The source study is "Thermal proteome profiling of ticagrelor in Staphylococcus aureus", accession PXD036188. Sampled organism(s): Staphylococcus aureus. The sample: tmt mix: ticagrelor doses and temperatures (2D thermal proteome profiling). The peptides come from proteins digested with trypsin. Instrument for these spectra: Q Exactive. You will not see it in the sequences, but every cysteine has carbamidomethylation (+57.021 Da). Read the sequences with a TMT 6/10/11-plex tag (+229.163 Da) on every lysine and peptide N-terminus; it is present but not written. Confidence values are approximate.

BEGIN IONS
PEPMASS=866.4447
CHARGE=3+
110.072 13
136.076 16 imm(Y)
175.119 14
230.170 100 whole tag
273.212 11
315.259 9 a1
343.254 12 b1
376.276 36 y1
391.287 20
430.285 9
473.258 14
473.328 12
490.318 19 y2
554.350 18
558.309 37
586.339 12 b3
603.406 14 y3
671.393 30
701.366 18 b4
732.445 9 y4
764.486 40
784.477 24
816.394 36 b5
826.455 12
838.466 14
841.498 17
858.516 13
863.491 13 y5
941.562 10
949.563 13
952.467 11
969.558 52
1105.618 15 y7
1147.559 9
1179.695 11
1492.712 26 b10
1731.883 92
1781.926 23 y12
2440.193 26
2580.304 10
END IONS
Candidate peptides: {"LNEDDYERLDIEMELNK": "99%"}
Modifications: only the fixed ones
Molecular formula: C106[13C]8H183N25[15N]2O39S
Theoretical neutral mass: 2596.3096 Da
Mass error: +1.0 ppm
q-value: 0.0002
Neutral mass: 2596.312 Da